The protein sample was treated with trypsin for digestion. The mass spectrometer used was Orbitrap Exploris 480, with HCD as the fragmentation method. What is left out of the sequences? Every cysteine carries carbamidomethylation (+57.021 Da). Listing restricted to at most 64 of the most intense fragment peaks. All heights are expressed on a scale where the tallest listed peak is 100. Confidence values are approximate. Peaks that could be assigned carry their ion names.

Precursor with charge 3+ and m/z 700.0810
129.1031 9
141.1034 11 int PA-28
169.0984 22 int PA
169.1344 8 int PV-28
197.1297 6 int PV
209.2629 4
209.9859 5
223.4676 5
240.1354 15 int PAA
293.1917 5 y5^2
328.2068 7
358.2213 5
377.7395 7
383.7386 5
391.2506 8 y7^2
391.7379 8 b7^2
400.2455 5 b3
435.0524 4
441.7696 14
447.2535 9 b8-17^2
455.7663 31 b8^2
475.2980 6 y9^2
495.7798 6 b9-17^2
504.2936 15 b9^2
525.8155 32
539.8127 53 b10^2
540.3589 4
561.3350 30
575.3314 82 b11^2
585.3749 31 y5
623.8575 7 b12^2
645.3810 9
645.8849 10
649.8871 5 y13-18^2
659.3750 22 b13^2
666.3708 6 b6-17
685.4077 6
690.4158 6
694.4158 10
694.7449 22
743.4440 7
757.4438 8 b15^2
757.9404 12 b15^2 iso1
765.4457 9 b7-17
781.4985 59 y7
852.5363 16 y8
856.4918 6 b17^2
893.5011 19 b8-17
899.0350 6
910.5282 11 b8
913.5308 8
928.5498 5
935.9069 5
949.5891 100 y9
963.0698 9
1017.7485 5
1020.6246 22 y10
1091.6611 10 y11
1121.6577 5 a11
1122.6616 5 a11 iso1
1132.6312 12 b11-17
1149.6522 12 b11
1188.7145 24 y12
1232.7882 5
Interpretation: SRRPSVVQPAAPAPVPTIVR, confident
Modifications: none | Theoretical neutral mass: 2097.2171 Da | Explained intensity: 74% | Order taken from the database: S1-R3, P4-V7, P14-V15, P16-T17, I18-R20